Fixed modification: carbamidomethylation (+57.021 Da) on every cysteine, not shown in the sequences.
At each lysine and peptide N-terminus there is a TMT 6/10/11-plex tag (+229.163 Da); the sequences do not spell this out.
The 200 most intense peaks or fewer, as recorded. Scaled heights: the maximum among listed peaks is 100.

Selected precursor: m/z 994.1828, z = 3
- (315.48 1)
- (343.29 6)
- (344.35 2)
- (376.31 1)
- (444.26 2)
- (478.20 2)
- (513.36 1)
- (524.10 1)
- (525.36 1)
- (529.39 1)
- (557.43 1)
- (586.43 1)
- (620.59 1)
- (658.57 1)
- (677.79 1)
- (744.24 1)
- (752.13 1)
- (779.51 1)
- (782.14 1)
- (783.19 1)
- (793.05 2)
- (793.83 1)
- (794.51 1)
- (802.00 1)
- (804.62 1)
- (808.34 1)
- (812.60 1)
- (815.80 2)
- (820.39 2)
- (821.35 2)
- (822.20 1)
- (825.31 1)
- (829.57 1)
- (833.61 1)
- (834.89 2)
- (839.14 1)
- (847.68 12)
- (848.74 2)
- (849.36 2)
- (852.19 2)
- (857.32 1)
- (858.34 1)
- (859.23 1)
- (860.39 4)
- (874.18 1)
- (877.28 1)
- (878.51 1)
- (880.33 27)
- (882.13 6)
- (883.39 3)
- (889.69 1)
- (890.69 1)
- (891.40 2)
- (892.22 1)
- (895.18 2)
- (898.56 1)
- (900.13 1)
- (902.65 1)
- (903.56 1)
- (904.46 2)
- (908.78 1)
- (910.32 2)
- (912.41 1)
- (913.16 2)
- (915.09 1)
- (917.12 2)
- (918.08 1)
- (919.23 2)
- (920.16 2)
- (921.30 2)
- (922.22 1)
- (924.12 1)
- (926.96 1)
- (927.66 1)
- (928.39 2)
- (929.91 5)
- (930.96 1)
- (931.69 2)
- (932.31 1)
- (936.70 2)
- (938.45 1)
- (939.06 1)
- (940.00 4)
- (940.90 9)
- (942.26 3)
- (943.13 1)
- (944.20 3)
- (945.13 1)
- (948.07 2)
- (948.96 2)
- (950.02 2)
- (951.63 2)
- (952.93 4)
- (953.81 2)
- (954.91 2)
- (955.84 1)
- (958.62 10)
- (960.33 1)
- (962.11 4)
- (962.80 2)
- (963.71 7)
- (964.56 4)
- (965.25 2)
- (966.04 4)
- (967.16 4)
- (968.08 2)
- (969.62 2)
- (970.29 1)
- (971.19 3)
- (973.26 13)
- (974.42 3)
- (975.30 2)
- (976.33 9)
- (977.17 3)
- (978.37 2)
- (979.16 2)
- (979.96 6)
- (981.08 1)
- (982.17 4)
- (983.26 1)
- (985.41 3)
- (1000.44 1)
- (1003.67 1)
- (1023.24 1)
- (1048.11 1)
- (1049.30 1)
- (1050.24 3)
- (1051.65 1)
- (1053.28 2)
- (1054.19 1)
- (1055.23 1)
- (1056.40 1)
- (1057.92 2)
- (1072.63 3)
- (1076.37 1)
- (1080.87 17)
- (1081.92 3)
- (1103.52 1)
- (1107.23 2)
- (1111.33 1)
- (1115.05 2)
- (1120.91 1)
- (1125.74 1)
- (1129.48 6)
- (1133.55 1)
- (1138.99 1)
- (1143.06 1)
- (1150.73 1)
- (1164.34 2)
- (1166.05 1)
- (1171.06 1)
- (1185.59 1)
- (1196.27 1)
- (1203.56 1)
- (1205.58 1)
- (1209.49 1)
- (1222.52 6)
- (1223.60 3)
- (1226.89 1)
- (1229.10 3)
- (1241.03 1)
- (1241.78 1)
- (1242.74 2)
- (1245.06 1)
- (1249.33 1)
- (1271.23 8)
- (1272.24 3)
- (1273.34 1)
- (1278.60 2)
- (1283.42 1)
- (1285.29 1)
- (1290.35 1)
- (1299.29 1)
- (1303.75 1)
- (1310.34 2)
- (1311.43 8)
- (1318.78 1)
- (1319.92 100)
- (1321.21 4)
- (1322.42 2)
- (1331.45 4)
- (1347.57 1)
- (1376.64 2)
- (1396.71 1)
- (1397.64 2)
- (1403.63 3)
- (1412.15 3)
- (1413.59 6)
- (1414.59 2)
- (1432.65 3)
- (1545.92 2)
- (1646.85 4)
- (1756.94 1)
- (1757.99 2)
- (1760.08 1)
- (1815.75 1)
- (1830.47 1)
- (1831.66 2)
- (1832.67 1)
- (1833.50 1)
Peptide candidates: {"LPPPADYN[Deamidated]KEITEGDEVEVYSR": "75%"}
Observed mass: 2979.527 Da
Annotated peaks: 343.29 b1, 820.39 b6, 847.68 y20³⁺, 880.33 y21³⁺, 942.26 y14²⁺, 1080.87 y16²⁺, 1222.52 y19²⁺, 1229.10 b18²⁺, 1271.23 y20²⁺, 1319.92 y21²⁺, 1403.63 b21²⁺

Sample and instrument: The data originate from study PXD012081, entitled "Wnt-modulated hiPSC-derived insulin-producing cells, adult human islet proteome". Sample source (organism): Homo sapiens. Experimental condition: run type: fraction series; material: hiPSC-derived pancreatic endocrine cells and adult pancreatic islets (mixed in TMT pool); extract: basic pH reversed-phase peptide fraction. The protease here was trypsin. Recorded with CID fragmentation (instrument: Orbitrap Fusion). Fragment m/z values are accurate only to about 0.5.